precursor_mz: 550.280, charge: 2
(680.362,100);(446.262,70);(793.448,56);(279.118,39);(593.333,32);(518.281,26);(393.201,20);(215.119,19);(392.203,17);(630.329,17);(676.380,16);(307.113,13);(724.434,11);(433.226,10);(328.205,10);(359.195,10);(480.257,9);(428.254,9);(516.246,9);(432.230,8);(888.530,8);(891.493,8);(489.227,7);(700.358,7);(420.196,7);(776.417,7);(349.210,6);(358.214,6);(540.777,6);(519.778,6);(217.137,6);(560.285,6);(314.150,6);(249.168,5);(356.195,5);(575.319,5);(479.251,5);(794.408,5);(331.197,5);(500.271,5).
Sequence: (fo)-MFLSFPTTK
Match confidence: probable, 85%
Alternatives: something else, unlikely, 15%
PTMs: formylation on the N-terminus; Formula: C52H78N10O14S; Calculated monoisotopic mass: 1098.5420 Da
Peak annotations:
215.12,y_4-NH3 2+
279.12,a_2
307.11,b_2
331.20,y_3-H2O
349.21,y_3
392.20,a_3
420.20,b_3
428.25,y_4-H2O
446.26,y_4
575.32,y_5-H2O
593.33,y_5
680.36,y_6
776.42,y_7-NH3
793.45,y_7

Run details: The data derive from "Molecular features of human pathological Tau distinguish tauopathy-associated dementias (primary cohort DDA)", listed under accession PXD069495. The sample material stems from Homo sapiens. Experimental condition: material: cerebral cortex; clinical group: chronic traumatic encephalopathy; extract: sarkosyl-insoluble fraction. Proteolytic enzyme: trypsin. Instrument for these spectra: timsTOF Pro.